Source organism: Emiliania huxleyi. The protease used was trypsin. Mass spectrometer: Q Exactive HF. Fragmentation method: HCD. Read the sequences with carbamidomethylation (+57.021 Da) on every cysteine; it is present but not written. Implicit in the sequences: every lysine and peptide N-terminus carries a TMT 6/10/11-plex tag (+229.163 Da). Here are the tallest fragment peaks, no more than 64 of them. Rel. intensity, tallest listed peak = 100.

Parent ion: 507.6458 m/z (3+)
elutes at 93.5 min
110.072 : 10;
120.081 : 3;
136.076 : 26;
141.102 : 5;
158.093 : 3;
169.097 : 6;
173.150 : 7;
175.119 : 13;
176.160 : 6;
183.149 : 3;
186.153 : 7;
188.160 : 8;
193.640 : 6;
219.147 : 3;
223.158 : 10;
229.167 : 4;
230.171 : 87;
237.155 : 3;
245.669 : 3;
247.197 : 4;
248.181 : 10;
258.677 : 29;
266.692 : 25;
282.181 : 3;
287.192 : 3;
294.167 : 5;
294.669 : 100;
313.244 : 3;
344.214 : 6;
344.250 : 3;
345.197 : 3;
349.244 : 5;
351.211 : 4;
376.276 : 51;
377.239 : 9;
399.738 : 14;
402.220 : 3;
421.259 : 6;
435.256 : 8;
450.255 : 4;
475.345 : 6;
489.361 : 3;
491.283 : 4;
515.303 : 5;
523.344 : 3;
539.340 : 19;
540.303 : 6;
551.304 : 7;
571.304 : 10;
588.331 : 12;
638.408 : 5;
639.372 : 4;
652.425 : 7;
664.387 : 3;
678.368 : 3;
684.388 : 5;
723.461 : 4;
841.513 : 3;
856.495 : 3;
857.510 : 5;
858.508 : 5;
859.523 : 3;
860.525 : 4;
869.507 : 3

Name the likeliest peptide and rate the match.
RSDLPALYK
Conf.: confident
Alternatives: none

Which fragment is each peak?
136.076 (Imm-Y), 141.102 (internal-PA-CO), 169.097 (internal-PA), 193.640 (b(1)²⁺), 230.171 (tag ion), 237.155 (b(2)²⁺), 282.181 (internal-LPA), 294.669 (b(3)²⁺), 351.211 (b(4)²⁺), 376.276 (y(1)), 399.738 (b(5)²⁺), 435.256 (b(6)²⁺), 539.340 (y(2)), 571.304 (b(3)-NH3), 588.331 (b(3)), 652.425 (y(3)), 684.388 (b(4)-NH3), 723.461 (y(4)), 841.513 (a(6)), 869.507 (b(6))